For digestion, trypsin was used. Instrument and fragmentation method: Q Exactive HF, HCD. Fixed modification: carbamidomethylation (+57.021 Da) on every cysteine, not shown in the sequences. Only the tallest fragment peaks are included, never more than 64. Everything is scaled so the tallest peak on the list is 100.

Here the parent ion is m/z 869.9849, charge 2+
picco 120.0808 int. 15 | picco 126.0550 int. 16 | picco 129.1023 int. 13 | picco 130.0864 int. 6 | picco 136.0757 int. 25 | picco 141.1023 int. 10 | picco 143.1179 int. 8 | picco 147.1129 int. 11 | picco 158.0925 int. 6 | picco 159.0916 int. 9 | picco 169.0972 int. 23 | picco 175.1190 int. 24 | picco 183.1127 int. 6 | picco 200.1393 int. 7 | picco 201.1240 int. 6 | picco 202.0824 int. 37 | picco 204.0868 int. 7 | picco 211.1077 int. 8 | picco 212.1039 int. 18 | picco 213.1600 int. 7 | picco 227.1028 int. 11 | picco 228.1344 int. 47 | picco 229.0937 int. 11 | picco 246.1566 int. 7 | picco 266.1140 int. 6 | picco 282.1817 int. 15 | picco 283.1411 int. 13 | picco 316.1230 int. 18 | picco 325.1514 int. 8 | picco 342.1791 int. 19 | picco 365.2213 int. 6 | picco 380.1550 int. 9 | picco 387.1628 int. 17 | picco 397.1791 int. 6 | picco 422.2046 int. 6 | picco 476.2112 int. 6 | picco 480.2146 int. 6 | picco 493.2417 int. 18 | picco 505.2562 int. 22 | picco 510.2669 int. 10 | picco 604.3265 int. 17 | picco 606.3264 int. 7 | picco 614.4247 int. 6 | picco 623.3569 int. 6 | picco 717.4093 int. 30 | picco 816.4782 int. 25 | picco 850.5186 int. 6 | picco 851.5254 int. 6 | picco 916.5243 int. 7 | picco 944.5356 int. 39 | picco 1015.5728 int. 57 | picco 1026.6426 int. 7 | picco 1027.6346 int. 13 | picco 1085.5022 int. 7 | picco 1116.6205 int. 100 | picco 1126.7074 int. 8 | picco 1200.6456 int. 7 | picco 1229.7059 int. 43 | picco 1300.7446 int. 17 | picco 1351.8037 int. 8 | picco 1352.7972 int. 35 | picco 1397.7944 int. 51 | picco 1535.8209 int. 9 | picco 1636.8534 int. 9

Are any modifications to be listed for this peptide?
No, there is none to report.

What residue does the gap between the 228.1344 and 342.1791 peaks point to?
Spacing 114.0447 -> asparagine (N), residue mass 114.0429.

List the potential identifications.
{"INNPALTAQVLVCVAR": "high"}

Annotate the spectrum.
141.1023  int. PA-CO
158.0925  y(1)-NH3
169.0972  int. PA
175.1190  y(1)
200.1393  a(2)
211.1077  b(2)-NH3
212.1039  int. NP
213.1600  int. VL
228.1344  b(2)
229.0937  int. NN
246.1566  y(2)
282.1817  int. PAL
283.1411  int. NPA
325.1514  b(3)-NH3
342.1791  b(3)
422.2046  b(4)-NH3
493.2417  b(5)-NH3
505.2562  y(4)
510.2669  b(5)
604.3265  y(5)
606.3264  b(6)-NH3
623.3569  b(6)
717.4093  y(6)
816.4782  y(7)
944.5356  y(8)
1015.5728  y(9)
1116.6205  y(10)
1229.7059  y(11)
1300.7446  y(12)
1397.7944  y(13)

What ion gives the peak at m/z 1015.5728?
The ion y(9) accounts for m/z 1015.5728: the last 9 residues (AQVLVCVAR), charge 1+.

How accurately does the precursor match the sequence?
Error in ppm: -0.4 (calculated m/z 869.9853).

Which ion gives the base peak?
What appears at m/z 1116.6205 is y(10), namely the last 10 residues (TAQVLVCVAR), charge 1+.